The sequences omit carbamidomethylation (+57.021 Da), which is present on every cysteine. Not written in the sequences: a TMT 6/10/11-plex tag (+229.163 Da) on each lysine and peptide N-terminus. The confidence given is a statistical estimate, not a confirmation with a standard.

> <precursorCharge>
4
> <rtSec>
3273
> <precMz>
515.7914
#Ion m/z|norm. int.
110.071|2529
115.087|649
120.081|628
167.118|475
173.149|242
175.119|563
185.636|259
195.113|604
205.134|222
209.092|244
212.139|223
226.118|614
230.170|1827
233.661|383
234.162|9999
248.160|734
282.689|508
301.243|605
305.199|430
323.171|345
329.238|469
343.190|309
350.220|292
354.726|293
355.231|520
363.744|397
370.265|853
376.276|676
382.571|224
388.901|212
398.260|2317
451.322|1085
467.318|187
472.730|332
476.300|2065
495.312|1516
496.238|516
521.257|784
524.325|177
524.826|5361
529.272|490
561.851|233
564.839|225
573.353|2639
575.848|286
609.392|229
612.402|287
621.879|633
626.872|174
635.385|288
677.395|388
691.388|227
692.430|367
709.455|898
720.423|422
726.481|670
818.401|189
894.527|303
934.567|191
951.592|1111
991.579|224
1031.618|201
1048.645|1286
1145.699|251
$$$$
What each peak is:
y_1: 376.276
y_4: 726.481
y_4++: 363.744
y_6: 951.592
y_6++: 476.300
y_7: 1048.645
y_7++: 524.826
y_7+++: 350.220
y_8: 1145.699
y_8++: 573.353
y_8+++: 382.571
y_9++: 621.879
b_1: 329.238
b_2: 496.238
b_5: 818.401
y_3-NH3: 612.402
y_4-NH3: 709.455
y_4-NH3++: 355.231
y_6-NH3: 934.567
y_7-NH3: 1031.618
y_8-NH3++: 564.839
y_10-NH3++: 677.395
b_2-H3PO4: 398.260
b_3-H3PO4: 495.312
b_5-H3PO4: 720.423
a_1: 301.243
internal PP-CO: 167.118
internal PP: 195.113
internal PQ: 226.118
internal PPQ: 323.171
tag ion: 230.170
Best hit: VS[Phospho]PPQPPPPQPPRK [0.99]
Bond coverage: 8 of 13
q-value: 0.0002
From protein: Isoform 5 of Splicing factor 1 (SF1, Q15637-5)
Residues: 111-124
Precursor neutral mass: 2059.136 Da

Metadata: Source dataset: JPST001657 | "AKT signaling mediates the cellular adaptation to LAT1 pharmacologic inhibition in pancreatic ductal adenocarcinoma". Taxonomy: Homo sapiens. For digestion, trypsin was used. Instrument | Q Exactive.